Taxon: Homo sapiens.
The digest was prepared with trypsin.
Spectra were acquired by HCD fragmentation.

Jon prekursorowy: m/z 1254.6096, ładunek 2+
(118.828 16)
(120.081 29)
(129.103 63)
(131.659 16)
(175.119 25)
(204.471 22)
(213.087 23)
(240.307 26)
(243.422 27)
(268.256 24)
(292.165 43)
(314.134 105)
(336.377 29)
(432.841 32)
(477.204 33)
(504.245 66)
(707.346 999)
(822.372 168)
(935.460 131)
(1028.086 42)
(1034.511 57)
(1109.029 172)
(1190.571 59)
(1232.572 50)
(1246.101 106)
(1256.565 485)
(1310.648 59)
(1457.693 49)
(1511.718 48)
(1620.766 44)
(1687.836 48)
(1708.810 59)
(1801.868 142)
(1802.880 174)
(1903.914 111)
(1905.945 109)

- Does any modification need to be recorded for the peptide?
  The answer is no.

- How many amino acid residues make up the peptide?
  Its length is 21 residues.

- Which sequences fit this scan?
  KYPDTPVSYFEFVIDPNSFSR
Conf.: 0.99

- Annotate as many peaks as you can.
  {"imm. F": 120.08, "y1+": 175.12, "internal PD": 213.09, "b2+": 292.17, "internal PDT": 314.13, "b4+": 504.25, "y6+": 707.35, "y7+": 822.37, "y8+": 935.46, "y19++": 1109.03, "y20++": 1190.57, "precursor-NH3++": 1246.10, "y11+": 1310.65, "y12+": 1457.69, "y13+": 1620.77, "b15+": 1801.87, "b15+ 13C": 1802.88, "y16+": 1903.91}